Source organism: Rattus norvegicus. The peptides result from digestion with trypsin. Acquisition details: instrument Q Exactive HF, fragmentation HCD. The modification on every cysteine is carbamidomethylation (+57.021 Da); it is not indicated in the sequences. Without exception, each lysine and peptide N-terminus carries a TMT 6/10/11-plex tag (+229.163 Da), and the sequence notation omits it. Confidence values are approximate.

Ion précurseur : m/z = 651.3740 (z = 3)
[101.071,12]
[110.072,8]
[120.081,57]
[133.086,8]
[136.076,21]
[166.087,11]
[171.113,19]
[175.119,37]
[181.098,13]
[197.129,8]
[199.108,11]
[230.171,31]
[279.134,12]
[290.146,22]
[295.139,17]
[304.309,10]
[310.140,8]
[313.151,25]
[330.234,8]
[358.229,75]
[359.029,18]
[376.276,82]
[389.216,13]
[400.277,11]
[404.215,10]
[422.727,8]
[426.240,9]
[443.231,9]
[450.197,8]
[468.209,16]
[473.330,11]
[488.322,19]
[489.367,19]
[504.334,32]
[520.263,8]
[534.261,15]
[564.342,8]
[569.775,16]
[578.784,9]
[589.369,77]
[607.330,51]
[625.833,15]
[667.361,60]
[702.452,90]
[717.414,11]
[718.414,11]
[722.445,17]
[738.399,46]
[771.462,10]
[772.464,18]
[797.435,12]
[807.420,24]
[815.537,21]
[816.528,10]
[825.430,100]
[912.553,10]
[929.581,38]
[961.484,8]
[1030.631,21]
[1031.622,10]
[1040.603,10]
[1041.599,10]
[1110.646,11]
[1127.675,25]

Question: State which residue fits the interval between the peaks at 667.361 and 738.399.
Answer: The separation is 71.038, consistent with alanine (A) at residue mass 71.037.

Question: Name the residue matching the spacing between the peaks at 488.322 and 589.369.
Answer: The distance between the peaks is 101.047, which fits the residue mass of threonine (T), 101.048.

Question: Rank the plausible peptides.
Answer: QPPDASPTNLLTSLIR (99%)

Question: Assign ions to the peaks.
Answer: 101.071 (imm Q) | 171.113 (int PT-CO) | 175.119 (y1) | 181.098 (int PT-H2O) | 199.108 (int PT) | 230.171 (whole tag) | 295.139 (int PTN-H2O) | 310.140 (int PPD) | 313.151 (int PTN) | 330.234 (a1) | 358.229 (b1) | 468.209 (int PPDAS) | 488.322 (y4) | 564.342 (y10^2+) | 589.369 (y5) | 667.361 (b4) | 702.452 (y6) | 738.399 (b5) | 797.435 (a6) | 807.420 (b6-H2O) | 815.537 (y7) | 825.430 (b6) | 912.553 (y8-NH3) | 929.581 (y8) | 1030.631 (y9) | 1110.646 (y10-NH3) | 1127.675 (y10)

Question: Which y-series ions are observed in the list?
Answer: y1, y4, y5, y6, y7, y8, y9 and y10.

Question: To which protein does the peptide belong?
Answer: Nuclear receptor subfamily 4 group A member 1 (Nr4a1, P22829), residues 354 to 369.